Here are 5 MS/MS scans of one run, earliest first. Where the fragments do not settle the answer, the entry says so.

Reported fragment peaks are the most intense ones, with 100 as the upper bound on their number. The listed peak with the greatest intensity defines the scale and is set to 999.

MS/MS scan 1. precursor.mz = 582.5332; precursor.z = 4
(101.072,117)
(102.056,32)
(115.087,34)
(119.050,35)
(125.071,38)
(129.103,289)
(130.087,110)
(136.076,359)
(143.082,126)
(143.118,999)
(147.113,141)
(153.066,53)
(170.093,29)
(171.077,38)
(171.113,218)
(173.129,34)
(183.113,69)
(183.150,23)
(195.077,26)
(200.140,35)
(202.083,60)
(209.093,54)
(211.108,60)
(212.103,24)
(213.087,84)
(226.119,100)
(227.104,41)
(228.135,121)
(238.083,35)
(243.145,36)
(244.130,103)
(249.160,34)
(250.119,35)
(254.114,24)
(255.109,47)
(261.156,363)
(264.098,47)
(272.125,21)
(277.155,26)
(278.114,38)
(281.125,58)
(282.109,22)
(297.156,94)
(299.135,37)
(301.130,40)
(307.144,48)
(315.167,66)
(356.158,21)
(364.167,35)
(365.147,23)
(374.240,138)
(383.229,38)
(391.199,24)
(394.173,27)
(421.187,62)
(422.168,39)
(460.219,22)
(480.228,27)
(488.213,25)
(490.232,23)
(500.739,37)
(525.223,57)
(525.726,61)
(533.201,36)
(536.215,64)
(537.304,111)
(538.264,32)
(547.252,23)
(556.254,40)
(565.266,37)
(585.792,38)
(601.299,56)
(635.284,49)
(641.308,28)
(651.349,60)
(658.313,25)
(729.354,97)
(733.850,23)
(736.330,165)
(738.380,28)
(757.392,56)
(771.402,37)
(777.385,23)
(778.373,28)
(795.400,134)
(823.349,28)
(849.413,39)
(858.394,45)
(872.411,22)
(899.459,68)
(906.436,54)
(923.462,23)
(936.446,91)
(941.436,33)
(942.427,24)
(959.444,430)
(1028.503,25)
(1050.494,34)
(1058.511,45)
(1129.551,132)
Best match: no reliable match

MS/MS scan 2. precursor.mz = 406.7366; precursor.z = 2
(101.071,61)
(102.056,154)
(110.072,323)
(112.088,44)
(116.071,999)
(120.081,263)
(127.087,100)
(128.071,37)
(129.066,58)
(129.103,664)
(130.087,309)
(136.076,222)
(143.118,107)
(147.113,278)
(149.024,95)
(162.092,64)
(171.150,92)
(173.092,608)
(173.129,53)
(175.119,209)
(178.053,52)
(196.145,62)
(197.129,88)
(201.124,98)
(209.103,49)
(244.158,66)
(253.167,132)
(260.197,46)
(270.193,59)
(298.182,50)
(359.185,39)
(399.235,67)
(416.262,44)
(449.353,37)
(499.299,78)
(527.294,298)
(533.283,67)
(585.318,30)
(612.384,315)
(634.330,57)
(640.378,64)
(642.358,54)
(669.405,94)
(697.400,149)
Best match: LREQLGP
Reliability: strong, 95%
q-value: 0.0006
From protein: Apolipoprotein A-I (APOA1, A0A9L0RR06)
Organism: Equus caballus
Marked peaks:
- Q immonium, 101.071
- E immonium, 102.056
- R-NH3 immonium, 112.088
- y1, 116.071
- y2, 173.092
- b2-NH3, 253.167
- b2, 270.193
- b3, 399.235
- a4, 499.299
- b4, 527.294
- a5, 612.384
- b5, 640.378
- a6, 669.405
- b6, 697.400

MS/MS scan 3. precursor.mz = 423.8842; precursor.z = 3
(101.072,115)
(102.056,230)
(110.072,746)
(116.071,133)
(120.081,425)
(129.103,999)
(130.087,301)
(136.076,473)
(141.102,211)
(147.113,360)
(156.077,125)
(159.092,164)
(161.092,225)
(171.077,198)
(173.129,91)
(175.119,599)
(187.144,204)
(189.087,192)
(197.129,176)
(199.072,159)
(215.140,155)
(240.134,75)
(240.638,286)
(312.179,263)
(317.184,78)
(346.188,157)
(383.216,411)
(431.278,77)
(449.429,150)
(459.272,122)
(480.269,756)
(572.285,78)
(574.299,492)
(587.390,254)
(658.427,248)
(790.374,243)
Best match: (+26.02)-RYIDTDPAHR
Reliability: moderate, 80%
Marked peaks:
- H immonium, 110.072
- Y immonium, 136.076
- y1, 175.119
- y4²⁺, 240.638
- y2, 312.179
- b2, 346.188
- y3, 383.216
- a3, 431.278
- b3, 459.272
- y4, 480.269
- b4, 574.299
- b6, 790.374

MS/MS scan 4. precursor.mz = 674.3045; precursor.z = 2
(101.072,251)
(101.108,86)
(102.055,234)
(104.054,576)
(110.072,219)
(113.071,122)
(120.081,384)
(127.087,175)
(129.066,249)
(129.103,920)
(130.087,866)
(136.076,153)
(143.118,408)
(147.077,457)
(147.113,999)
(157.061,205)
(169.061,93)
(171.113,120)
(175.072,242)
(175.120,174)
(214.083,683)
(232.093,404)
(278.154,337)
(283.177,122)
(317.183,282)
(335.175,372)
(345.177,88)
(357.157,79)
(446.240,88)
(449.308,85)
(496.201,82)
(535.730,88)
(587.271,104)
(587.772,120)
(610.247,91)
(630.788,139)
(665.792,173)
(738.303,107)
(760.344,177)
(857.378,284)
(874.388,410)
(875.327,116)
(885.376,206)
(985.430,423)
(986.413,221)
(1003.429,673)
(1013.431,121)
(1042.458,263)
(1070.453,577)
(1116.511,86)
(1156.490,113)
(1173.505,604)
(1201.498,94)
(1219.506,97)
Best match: SSGIENGAFQGMK, carrying a sodium ion in place of a proton (+21.982 Da) at an undetermined site
Reliability: strong, 90%
From protein: Decorin (DCN, O46542)
Organism: Equus caballus
Marked peaks:
- Q immonium, 101.072
- K immonium, 101.108
- M immonium, 104.054
- F immonium, 120.081
- internal-GA, 129.066
- y1-H2O, 129.103
- y1-NH3, 130.087
- internal-GI-CO, 143.118
- a2, 147.077
- y1, 147.113
- b2-H2O, 157.061
- internal-GI, 171.113
- b2, 175.072
- b3-H2O, 214.083
- b3, 232.093
- y2, 278.154
- a4, 317.183
- y3, 335.175
- b4, 345.177
- b5, 496.201
- y11²⁺, 587.271
- y11²⁺ M+1, 587.772
- b6, 610.247
- y12²⁺, 630.788
- precursor-NH3²⁺, 665.792
- b8, 738.303
- a9, 857.378
- b9, 885.376
- a10, 985.430
- y9, 1003.429
- b10, 1013.431
- a11, 1042.458
- b11, 1070.453
- y10, 1116.511
- a12, 1173.505
- b12, 1201.498

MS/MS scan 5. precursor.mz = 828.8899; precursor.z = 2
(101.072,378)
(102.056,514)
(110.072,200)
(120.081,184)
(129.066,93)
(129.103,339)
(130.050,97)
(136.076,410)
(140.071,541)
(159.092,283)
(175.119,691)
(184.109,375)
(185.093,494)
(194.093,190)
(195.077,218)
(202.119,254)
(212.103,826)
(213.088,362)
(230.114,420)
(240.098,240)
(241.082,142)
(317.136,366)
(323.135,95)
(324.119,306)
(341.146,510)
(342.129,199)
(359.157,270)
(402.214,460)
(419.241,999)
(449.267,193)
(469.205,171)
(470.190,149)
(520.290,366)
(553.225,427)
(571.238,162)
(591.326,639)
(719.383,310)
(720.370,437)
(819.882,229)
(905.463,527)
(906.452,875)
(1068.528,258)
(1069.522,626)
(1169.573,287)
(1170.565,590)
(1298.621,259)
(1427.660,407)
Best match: QTEQTYWQ(+0.98)ATPFR
Reliability: moderate, 75%
Also possible: QTEQ(+0.98)TYWQATPFR [very weak, 5%]
These differ only in where the modification sits.
Marked peaks for the first candidate:
- a1, 101.072
- E immonium, 102.056
- F immonium, 120.081
- Y immonium, 136.076
- W immonium, 159.092
- y1, 175.119
- a2, 202.119
- b2-H2O, 212.103
- b2-NH3, 213.088
- b2, 230.114
- b3-H2O, 341.146
- b3-NH3, 342.129
- b3, 359.157
- y3-NH3, 402.214
- y3, 419.241
- b4-H2O, 469.205
- b4-NH3, 470.190
- y4, 520.290
- b5-NH3, 571.238
- y5, 591.326
- y6, 720.370
- precursor-H2O²⁺, 819.882
- y7, 906.452
- y8, 1069.522
- y9, 1170.565
- y10, 1298.621
- y11, 1427.660

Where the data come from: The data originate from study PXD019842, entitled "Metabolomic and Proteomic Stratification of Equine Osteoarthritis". This one is from Equus caballus. Sample details: material: synovial fluid; extract: ProteoMiner depleted. For digestion, trypsin was used. What were the spectra measured on? Q Exactive.